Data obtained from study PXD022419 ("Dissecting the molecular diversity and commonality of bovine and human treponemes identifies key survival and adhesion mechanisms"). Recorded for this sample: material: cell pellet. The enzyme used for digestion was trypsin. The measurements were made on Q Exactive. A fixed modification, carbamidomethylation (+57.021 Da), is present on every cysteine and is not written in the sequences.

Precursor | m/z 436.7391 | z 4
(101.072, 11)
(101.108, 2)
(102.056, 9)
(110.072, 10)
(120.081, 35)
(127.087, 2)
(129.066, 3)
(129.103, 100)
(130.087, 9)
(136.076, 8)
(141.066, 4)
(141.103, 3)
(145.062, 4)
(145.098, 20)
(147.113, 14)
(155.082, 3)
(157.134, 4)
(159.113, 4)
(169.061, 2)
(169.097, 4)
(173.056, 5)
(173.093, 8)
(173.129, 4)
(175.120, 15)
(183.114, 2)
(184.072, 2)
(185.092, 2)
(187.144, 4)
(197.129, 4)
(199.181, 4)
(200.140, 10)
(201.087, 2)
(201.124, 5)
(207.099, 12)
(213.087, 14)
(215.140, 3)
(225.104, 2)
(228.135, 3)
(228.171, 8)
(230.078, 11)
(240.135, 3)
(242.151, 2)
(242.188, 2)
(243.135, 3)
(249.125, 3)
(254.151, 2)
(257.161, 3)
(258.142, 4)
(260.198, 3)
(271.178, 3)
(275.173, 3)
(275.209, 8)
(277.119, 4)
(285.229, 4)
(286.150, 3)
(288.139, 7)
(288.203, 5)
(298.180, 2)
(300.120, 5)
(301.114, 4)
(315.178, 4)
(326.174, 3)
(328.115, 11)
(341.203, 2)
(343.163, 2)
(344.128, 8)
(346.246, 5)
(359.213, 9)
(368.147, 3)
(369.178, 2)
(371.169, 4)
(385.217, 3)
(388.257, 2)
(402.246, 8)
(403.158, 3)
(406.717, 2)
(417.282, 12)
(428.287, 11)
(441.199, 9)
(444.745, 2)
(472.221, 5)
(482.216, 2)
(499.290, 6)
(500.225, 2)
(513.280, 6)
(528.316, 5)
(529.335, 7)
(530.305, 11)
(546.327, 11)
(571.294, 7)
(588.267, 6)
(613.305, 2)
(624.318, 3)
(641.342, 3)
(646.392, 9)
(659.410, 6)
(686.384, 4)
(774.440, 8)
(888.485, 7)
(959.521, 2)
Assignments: y1 at 147.11, y2 at 275.21, y3 at 346.25, y4 at 417.28, y5 at 546.33, y6 at 659.41, y7 at 774.44, y8 at 888.49, y8++ at 444.75, y9 at 959.52, b2 at 228.17, b3 at 359.21, b5 at 571.29, b5++ at 286.15, y1-H2O at 129.10, y1-NH3 at 130.09, y5-H2O at 528.32, b3-H2O at 341.20, Imm-K at 101.11, Imm-E at 102.06
Possible peptides: {"VKMPDITANDLEAAKK": "firm, 99%"}
PTMs: none; Calculated monoisotopic mass: 1742.9237 Da; Backbone bonds with an ion: 12 of 15; Source protein: Large ribosomal subunit protein uL11 (rplK, A0AA87NRU7); Neutral mass: 1742.927 Da